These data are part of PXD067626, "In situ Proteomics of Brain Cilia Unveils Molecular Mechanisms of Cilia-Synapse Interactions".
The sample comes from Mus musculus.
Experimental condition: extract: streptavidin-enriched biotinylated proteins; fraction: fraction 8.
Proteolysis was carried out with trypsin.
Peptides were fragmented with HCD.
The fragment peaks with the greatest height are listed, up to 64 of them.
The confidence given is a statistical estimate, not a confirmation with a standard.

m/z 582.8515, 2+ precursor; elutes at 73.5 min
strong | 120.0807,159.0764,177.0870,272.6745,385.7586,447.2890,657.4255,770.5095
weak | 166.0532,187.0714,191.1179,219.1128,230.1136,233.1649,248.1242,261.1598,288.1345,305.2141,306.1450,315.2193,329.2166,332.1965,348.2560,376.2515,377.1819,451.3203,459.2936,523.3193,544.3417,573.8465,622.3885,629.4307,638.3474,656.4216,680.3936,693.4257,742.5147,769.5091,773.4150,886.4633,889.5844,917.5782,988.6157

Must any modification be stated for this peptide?
Yes. To be listed: a TMTpro tag on the N-terminus.

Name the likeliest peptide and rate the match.
(tmtpro)-AAPILFASA (confident)

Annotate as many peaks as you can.
770.5095 b5, 120.0807 Imm-F, 657.4255 b4, 447.2890 b2, 177.0870 y2, 159.0764 y2-H2O, 917.5782 b6, 376.2515 b1, 629.4307 a4, 230.1136 y3-H2O, 219.1128 int(FA), 742.5147 a5, 191.1179 int(FA-CO), 261.1598 int(LF), 233.1649 int(LF-CO), 544.3417 b3, 306.1450 int(FAS), 377.1819 y4-H2O, 248.1242 y3, 988.6157 b7, 889.5844 a6, 288.1345 int(FAS-H2O), 305.2141 cleaved tag, 348.2560 a1, 573.8465 precursor-H2O²⁺, 332.1965 int(LFA)